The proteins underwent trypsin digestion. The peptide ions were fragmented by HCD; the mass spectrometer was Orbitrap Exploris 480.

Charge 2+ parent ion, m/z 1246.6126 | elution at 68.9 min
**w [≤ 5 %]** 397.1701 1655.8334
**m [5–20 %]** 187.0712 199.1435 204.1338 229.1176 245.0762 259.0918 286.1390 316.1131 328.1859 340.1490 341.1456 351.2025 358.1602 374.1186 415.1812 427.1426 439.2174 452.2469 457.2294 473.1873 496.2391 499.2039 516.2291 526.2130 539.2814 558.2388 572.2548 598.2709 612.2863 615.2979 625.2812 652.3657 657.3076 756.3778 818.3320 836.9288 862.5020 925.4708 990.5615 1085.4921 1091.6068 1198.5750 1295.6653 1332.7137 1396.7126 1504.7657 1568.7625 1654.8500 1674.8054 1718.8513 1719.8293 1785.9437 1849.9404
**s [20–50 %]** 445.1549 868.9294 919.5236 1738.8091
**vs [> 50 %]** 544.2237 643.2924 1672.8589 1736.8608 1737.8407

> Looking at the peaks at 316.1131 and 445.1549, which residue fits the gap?
The step is 129.0418; glutamate (E) has residue mass 129.0426 and matches it.

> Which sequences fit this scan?
ADEEVVIPAGDTGM(+15.99)TAGPILSTFGK
Assignment confidence: high

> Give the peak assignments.
b2 at 187.07; int(VV) at 199.14; y2 at 204.13; int(EV) at 229.12; int(DE) at 245.08; int(EE) at 259.09; b3 at 316.11; int(EVV) at 328.19; int(EEV-H2O) at 340.15; int(PAGD) at 341.15; y3 at 351.20; int(EEV) at 358.16; int(DEE) at 374.12; b4-H2O at 427.14; b4 at 445.15; y4 at 452.25; int(EEVV) at 457.23; int(DEEV) at 473.19; a5 at 516.23; b5-H2O at 526.21; y5 at 539.28; b5 at 544.22; a6 at 615.30; b6-H2O at 625.28; b6 at 643.29; y6 at 652.37; b7 at 756.38; y18-CH4SO 2+ at 836.93; y8 at 862.50; y18 2+ at 868.93; y9 at 919.52; y19 2+ at 925.47; y10 at 990.56; y11 at 1091.61; y13 at 1295.67; y14-CH4SO at 1332.71; y14 at 1396.71; y16-CH4SO at 1504.77; y16 at 1568.76; y18-CH4SO at 1672.86; y18-H2O at 1718.85; y18-NH3 at 1719.83; y18 at 1736.86; y19-CH4SO at 1785.94; y19 at 1849.94

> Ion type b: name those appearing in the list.
b2, b3, b4, b5, b6 and b7.